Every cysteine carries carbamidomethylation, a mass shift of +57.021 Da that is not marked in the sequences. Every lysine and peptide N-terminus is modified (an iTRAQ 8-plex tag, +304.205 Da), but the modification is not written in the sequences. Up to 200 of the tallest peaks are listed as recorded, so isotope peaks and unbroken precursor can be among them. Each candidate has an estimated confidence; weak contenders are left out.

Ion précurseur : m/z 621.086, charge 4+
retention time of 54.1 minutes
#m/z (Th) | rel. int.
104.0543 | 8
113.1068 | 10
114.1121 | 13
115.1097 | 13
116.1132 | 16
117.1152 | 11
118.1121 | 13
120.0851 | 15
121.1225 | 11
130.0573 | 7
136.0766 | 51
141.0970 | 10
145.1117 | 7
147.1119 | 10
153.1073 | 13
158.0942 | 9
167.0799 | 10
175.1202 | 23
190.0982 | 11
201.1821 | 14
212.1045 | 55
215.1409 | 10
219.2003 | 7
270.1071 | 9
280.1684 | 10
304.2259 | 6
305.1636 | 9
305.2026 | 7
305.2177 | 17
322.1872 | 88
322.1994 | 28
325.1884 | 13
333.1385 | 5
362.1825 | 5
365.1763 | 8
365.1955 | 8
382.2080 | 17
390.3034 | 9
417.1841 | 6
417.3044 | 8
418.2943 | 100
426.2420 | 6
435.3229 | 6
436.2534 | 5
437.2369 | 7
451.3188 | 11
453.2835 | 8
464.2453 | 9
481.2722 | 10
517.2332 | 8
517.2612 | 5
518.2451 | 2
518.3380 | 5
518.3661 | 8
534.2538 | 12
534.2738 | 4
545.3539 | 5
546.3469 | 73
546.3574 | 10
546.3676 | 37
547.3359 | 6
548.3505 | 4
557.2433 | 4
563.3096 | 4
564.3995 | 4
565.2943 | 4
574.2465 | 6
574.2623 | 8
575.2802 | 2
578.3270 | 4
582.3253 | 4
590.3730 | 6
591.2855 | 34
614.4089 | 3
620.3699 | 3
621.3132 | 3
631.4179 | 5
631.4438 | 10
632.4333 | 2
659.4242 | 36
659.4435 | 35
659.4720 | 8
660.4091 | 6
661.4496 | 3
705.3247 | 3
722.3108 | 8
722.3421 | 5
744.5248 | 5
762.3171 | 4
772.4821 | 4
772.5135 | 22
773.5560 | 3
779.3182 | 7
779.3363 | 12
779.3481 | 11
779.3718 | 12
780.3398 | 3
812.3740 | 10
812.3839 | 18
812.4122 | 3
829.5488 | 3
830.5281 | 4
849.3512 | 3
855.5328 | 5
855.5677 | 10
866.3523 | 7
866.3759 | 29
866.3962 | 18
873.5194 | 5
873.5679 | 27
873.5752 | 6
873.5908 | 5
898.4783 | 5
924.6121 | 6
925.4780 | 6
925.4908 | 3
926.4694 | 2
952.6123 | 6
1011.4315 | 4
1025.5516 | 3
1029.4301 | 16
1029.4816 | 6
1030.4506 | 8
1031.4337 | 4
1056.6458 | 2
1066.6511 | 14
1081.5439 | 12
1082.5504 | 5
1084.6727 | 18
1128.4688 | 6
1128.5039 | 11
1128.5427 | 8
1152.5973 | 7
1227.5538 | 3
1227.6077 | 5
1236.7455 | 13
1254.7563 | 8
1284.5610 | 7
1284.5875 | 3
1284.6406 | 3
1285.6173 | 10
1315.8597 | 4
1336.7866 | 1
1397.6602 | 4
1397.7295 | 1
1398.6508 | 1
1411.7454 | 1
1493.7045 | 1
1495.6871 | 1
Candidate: IQLLTPNIGVVYSGMGPDFR
ID confidence: 0.99
Competing matches: nothing close
Mods: only the fixed ones | Backbone bonds with an ion: 17 of 19 | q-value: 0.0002 | Neutral mass: 2480.315 Da | Residues whose order the peaks leave open: P6-N7, P17-D18
Labelled peaks:
immonium M 104.0543
reporter 113.1068
reporter 114.1121
reporter 115.1097
reporter 116.1132
reporter 117.1152
reporter 118.1121
reporter 121.1225
immonium Y 136.0766
y1-17 158.0942
y1 175.1202
int. GPD 270.1071
y2-17 305.1636
y2 322.1872
int. PNI 325.1884
int. PNIG 382.2080
a1 390.3034
b1 418.2943
int. PNIGV 481.2722
y4-17 517.2332
a2 518.3661
y4 534.2738
b2 546.3574
y5-17 574.2623
y5 591.2855
a3 631.4438
b3 659.4435
y6 722.3421
a4 744.5248
y7-17 762.3171
b4 772.5135
y7 779.3481
y8-17 849.3512
b5-18 855.5677
y8 866.3759
b5 873.5679
b6-18 952.6123
y9-18 1011.4315
y9 1029.4301
b7-18 1066.6511
b7 1084.6727
y10 1128.5039
y11 1227.5538
b9-18 1236.7455
b9 1254.7563
y12 1284.5875
b10-17 1336.7866
y13 1397.6602
y14-18 1493.7045

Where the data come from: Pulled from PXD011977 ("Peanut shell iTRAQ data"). Sample origin: Arachis hypogaea. Sample details: run type: fraction series; material: shell; extract: high-pH reversed-phase peptide fraction; itraq channels: mixed treatment conditions. Protein cleavage by trypsin. Spectra were acquired on TripleTOF 5600.